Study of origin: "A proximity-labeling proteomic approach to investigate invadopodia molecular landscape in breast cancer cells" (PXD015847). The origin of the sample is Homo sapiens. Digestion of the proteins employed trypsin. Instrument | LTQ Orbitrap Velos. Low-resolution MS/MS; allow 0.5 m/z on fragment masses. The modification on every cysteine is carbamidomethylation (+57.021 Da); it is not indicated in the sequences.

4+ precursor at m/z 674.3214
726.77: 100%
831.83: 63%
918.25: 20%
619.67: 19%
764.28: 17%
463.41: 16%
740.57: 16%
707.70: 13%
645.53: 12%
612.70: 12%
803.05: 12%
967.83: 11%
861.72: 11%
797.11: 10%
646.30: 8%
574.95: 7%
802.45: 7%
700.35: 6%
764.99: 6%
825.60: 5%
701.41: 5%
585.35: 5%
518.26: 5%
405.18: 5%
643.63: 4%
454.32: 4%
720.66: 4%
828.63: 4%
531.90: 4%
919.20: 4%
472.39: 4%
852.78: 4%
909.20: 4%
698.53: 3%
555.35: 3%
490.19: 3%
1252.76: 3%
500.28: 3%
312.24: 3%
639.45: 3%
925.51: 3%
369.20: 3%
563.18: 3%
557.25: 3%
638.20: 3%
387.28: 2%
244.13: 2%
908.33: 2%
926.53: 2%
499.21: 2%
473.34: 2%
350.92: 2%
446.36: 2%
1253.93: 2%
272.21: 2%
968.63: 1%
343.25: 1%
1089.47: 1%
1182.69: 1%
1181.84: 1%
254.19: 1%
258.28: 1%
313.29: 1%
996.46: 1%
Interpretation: DSSDIGWVLELPKEEAPQN[+0.9840]GTDHR (high, 95%)
Calculated mass: 2693.2569 Da
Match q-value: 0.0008
From protein: Protein FAM83G (FAM83G, A6ND36)
Protein's organism: Homo sapiens
Residues the ladder does not order: D1-S2, S3-D4, P12-E15, P17-Q18, G20-D22, H23-R24
Peak labels: {"y2": 312.24, "b4": 405.18, "y8²⁺": 463.41, "b5-H2O": 500.28, "b5": 518.26, "b6-H2O": 557.25, "y5": 585.35, "y16³⁺": 612.70, "y17³⁺": 645.53, "y6": 700.35, "y18³⁺": 707.70, "y19³⁺": 726.77, "y13²⁺": 740.57, "y20³⁺": 764.28, "y14²⁺": 797.11, "y22³⁺": 831.83, "y15²⁺": 861.72, "y16²⁺": 918.25, "y17²⁺": 967.83, "y9": 996.46}